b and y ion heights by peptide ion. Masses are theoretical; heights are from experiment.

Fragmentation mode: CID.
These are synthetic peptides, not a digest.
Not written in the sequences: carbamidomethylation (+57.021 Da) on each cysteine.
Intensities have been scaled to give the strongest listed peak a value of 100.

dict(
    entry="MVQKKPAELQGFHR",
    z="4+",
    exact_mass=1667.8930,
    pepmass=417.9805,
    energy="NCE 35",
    ions={156.59: (2, "y(2)++"), 175.12: (5, "y(1)+"), 215.45: (1, "y(5)+++"), 230.13: (3, "y(3)++"), 231.12: (16, "b(2)+"), 238.14: (1, "b(6)+++"), 244.14: (1, "b(4)++"), 253.14: (1, "y(6)+++"), 258.64: (5, "y(4)++"), 261.82: (1, "b(7)+++"), 296.16: (1, "y(7)+++"), 304.84: (1, "b(8)+++"), 308.19: (3, "b(5)++"), 312.18: (21, "y(2)+"), 322.67: (2, "y(5)++"), 342.53: (1, "b(9)+++"), 352.19: (36, "y(9)+++"), 359.17: (5, "b(3)+"), 379.21: (12, "y(6)++"), 385.22: (22, "b(10)+++"), 392.23: (1, "b(7)++"), 394.88: (6, "y(10)+++"), 404.23: (2, "b(11)+++"), 437.58: (13, "y(11)+++"), 443.73: (5, "y(7)++"), 453.25: (7, "b(12)+++"), 456.75: (6, "b(8)++"), 459.25: (7, "y(3)+"), 479.25: (6, "y(8)++"), 480.27: (25, "y(12)+++"), 487.27: (2, "b(4)+"), 513.29: (100, "y(13)+++"), 513.29: (100, "b(9)++"), 516.27: (36, "y(4)+"), 527.78: (24, "y(9)++"), 577.32: (1, "b(10)++"), 591.82: (5, "y(10)++"), 605.83: (14, "b(11)++"), 615.36: (6, "b(5)+"), 644.33: (6, "y(5)+"), 655.87: (8, "y(11)++"), 679.37: (1, "b(12)++"), 712.42: (1, "b(6)+"), 719.90: (1, "y(12)++"), 757.41: (2, "y(6)+"), 783.45: (1, "b(7)+"), 886.45: (1, "y(7)+"), 957.49: (1, "y(8)+"), 1025.58: (1, "b(9)+")}
)

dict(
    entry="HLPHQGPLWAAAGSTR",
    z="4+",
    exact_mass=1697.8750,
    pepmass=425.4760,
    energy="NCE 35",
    ions={126.08: (1, "b(2)++"), 138.59: (1, "y(2)++"), 175.12: (1, "y(1)+"), 182.10: (1, "y(3)++"), 205.11: (1, "b(5)+++"), 210.61: (1, "y(4)++"), 224.12: (1, "b(6)+++"), 243.13: (1, "b(4)++"), 246.13: (9, "y(5)++"), 251.15: (1, "b(2)+"), 256.47: (1, "b(7)+++"), 276.17: (1, "y(2)+"), 281.65: (12, "y(6)++"), 294.16: (1, "b(8)+++"), 307.16: (1, "b(5)++"), 317.17: (3, "y(7)++"), 348.20: (1, "b(3)+"), 356.19: (4, "b(9)+++"), 363.20: (9, "y(3)+"), 379.87: (42, "b(10)+++"), 384.20: (2, "b(7)++"), 403.55: (100, "b(11)+++"), 410.21: (1, "y(8)++"), 420.22: (58, "y(4)+"), 427.23: (1, "b(12)+++"), 440.74: (2, "b(8)++"), 446.24: (20, "b(13)+++"), 451.23: (1, "y(13)+++"), 466.75: (1, "y(9)++"), 475.25: (3, "b(14)+++"), 483.58: (1, "y(14)+++"), 485.26: (1, "b(4)+"), 491.26: (27, "y(5)+"), 508.93: (1, "b(15)+++"), 515.28: (1, "y(10)++"), 521.28: (1, "y(15)+++"), 533.78: (8, "b(9)++"), 562.29: (10, "y(6)+"), 569.30: (89, "b(10)++"), 604.82: (65, "b(11)++"), 633.33: (1, "y(7)+"), 640.34: (3, "b(12)++"), 668.85: (1, "b(13)++"), 712.37: (1, "b(14)++"), 724.87: (1, "y(14)++"), 880.48: (1, "b(8)+")}
)

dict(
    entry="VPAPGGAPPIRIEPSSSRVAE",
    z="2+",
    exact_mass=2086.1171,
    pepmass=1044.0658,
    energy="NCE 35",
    ions={318.17: (1, "y(3)+"), 365.22: (1, "b(4)+"), 422.24: (2, "b(5)+"), 474.27: (2, "y(4)+"), 479.26: (1, "b(6)+"), 507.30: (1, "b(11)++"), 550.30: (5, "b(7)+"), 561.30: (3, "y(5)+"), 628.36: (1, "b(13)++"), 647.35: (1, "b(8)+"), 648.33: (3, "y(6)+"), 672.37: (1, "y(12)++"), 676.89: (1, "b(14)++"), 720.40: (1, "b(15)++"), 720.89: (1, "y(13)++"), 735.36: (2, "y(7)+"), 744.40: (1, "b(9)+"), 769.42: (11, "y(14)++"), 804.94: (3, "y(15)++"), 807.44: (2, "b(17)++"), 832.42: (100, "y(8)+"), 833.45: (50, "y(16)++"), 857.49: (2, "b(10)+"), 861.96: (2, "y(17)++"), 935.02: (5, "b(19)++"), 946.01: (57, "y(19)++"), 961.46: (10, "y(9)+"), 970.54: (31, "b(20)++"), 994.53: (11, "y(20)++"), 1013.59: (6, "b(11)+"), 1074.54: (9, "y(10)+"), 1126.67: (4, "b(12)+"), 1230.64: (1, "y(11)+"), 1255.72: (77, "b(13)+"), 1343.73: (1, "y(12)+"), 1352.77: (1, "b(14)+"), 1439.80: (2, "b(15)+"), 1440.78: (2, "y(13)+"), 1526.83: (1, "b(16)+"), 1537.83: (3, "y(14)+"), 1608.87: (1, "y(15)+"), 1613.86: (1, "b(17)+"), 1665.89: (1, "y(16)+"), 1722.91: (1, "y(17)+"), 1769.97: (1, "b(18)+"), 1819.97: (1, "y(18)+"), 1891.00: (1, "y(19)+")}
)